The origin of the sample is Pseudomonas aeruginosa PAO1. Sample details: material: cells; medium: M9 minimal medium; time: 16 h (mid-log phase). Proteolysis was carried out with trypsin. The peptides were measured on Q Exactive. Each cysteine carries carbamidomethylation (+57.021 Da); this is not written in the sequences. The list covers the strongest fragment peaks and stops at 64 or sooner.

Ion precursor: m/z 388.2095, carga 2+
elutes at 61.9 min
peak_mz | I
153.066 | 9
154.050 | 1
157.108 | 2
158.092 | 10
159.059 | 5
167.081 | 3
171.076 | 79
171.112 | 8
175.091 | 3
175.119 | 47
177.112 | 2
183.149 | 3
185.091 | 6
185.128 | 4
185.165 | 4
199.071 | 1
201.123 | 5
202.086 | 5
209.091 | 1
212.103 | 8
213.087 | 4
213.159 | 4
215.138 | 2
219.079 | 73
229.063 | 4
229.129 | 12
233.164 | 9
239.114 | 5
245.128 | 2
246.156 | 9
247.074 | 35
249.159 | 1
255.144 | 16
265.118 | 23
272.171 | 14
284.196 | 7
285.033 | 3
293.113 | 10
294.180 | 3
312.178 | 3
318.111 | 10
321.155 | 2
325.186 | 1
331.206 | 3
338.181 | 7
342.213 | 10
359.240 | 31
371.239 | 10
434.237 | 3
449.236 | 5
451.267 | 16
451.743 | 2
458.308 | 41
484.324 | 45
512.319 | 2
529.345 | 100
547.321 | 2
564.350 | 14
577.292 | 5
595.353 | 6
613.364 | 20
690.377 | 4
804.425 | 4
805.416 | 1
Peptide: DMAVLAR 99%
Mods: none
Mass error: -1.8 ppm
Share of listed intensity explained: 52%
Observed mass: 774.404 Da
Peaks accounted for: y1-H2O 157.108 | y1-NH3 158.092 | internal AV 171.112 | y1 175.119 | internal LA 185.128 | internal VL-CO 185.165 | internal VL 213.159 | a2 219.079 | b2-H2O 229.063 | y2-NH3 229.129 | y2 246.156 | b2 247.074 | internal AVL 284.196 | b3 318.111 | y3-NH3 342.213 | y3 359.240 | y4 458.308 | y5-NH3 512.319 | y5 529.345